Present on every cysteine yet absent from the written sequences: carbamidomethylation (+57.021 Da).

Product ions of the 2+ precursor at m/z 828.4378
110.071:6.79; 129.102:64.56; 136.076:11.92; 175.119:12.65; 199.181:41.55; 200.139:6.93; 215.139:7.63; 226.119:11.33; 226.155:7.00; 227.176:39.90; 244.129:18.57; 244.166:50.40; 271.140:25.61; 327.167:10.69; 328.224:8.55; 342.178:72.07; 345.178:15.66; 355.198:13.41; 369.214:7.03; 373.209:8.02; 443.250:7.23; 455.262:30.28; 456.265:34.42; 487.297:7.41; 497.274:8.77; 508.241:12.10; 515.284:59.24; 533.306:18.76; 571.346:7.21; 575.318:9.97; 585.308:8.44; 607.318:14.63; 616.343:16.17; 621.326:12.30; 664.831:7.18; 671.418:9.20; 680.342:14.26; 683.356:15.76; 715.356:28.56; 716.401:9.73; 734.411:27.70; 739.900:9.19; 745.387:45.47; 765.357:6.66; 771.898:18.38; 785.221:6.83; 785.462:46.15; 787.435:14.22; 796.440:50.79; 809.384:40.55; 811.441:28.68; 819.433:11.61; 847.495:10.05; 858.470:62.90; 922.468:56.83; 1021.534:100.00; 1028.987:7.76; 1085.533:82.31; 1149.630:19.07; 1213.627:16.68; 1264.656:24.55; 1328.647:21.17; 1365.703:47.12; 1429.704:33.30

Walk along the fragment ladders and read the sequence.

At charge 2+, a precursor m/z of 828.4378 gives a neutral mass of 1654.861 Da.

Take water plus a proton (19.018) as the start and read the y series from the C-terminus:
y1 175.119: +156.101 = R
y 533.306: +358.187 = residues not identified by this step
y 680.342: +147.036 = M(+15.99)
y 809.384: +129.042 = E
y 922.468: +113.084 = L/I
y 1085.533: +163.065 = Y
y 1213.627: +128.094 = K
y 1328.647: +115.020 = D
y 1429.704: +101.057 = T
From the final y ion to the full peptide (MH+): 226.16 = tentatively L/I + L/I

b ladder (N-terminus first), start = proton (1.007):
b2 227.176: +226.169 = tentatively L/I + L/I
b3 328.224: +101.048 = T
b4 443.250: +115.026 = D
b5 571.346: +128.096 = K
b6 734.411: +163.065 = Y
b7 847.495: +113.084 = L/I

These singly charged ions give only part of the sequence: {226.169}TDKYLEM[+15.9949]{358.187}R. L stands for leucine or isoleucine, which have the same mass.

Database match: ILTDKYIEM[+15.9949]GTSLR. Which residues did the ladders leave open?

IL accounts for the 226.169 gap (calc. 226.168).
GTSL accounts for the 358.187 gap (calc. 358.185).
Whole peptide: calculated 1654.860 Da, measured 1654.861.

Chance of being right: 0.99
Peak annotations: imm. Y 136.076; y1 175.119; a2 199.181; int LT 215.139; b2 227.176; int DK 244.129; int TDK-H2O 327.167; b3 328.224; int TDK 345.178; b4 443.250; int TDKY 508.241; y5 533.306; b5 571.346; y10-CH4SO++ 575.318; y10++ 607.318; y6-CH4SO 616.343; y11++ 664.831; y6 680.342; y12-CH4SO++ 683.356; y12++ 715.356; b6-H2O 716.401; b6 734.411; y13-CH4SO++ 739.900; y7-CH4SO 745.387; y13++ 771.898; precursor-CH4SO++ 796.440; y7 809.384; precursor-H2O++ 819.433; b7 847.495; y8-CH4SO 858.470; y8 922.468; y9-CH4SO 1021.534; y9 1085.533; y10-CH4SO 1149.630; y10 1213.627; y11-CH4SO 1264.656; y11 1328.647; y12-CH4SO 1365.703; y12 1429.704